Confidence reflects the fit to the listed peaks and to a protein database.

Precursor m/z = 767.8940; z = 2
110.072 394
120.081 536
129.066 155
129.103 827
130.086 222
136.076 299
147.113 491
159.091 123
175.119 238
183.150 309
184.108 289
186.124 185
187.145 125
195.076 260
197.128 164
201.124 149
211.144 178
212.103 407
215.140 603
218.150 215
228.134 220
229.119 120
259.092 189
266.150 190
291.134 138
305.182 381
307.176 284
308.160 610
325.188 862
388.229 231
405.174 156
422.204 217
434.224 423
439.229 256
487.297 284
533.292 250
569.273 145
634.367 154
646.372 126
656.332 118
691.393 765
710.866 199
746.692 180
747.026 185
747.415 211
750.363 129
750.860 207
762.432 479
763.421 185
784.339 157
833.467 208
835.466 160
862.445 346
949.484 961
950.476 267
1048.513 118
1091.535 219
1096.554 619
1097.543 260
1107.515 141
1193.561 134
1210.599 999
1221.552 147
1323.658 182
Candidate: NPLNFSDTLVESAK (confidence 0.99)
Mods: none
Chemical formula: C67H107N17O24
Calculated monoisotopic mass: 1533.7675 Da
Mass error: +3.9 ppm
Cleavages seen: 13 of 13
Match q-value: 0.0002
Protein: Cysteine--tRNA ligase (cysS, B0MA36)
Residues: 301-314
Taxon: Anaerostipes caccae
Measured neutral mass: 1533.773 Da
Peak labels:
y1	147.113
y2	218.150
y3	305.182
y4	434.224
y5	533.292
y6	646.372
y7	747.415
y8	862.445
y9	949.484
y10	1096.554
y11	1210.599
y12	1323.658
y13^2	710.866
b2	212.103
b3	325.188
b4	439.229
y1-H2O	129.103
y1-NH3	130.086
y2-NH3	201.124
y11-NH3	1193.561
b2-NH3	195.076
b3-H2O	307.176
b3-NH3	308.160
b4-NH3	422.204
b5-NH3	569.273
a2	184.108
int. PL-CO	183.150
int. TL-CO	187.145
int. TL-H2O	197.128
int. PL	211.144
int. TL	215.140
int. LN	228.134
int. VE	229.119
Imm-F	120.081

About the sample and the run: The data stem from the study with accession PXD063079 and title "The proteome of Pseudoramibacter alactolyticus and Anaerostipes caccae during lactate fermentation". The study's record names Anaerostipes caccae and Pseudoramibacter alactolyticus. Recorded for this sample: material: cells; time: mid-exponential phase. The digesting enzyme was trypsin. Note that the data were acquired on Q Exactive with HCD fragmentation.